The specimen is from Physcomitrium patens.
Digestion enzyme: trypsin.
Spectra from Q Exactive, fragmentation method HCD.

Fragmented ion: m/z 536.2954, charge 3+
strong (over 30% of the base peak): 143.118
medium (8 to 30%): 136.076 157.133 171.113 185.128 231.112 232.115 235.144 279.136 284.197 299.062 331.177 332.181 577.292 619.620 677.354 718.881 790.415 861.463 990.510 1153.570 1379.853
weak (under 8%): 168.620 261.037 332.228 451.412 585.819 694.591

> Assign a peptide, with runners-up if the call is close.
  GILAVYEALSEEGKK - 99%

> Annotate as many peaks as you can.
y3 (332.228), y6 (677.354), y7 (790.415), y8 (861.463), y9 (990.510), y10 (1153.570), y10^2+ (577.292), y13^2+ (718.881), b2 (171.113), b3 (284.197), a2 (143.118), internal LA-28 (157.133), internal LA (185.128), Y immonium (136.076)

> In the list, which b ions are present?
b2 and b3.

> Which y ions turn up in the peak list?
y3, y6, y7, y8, y9, y10 and y13.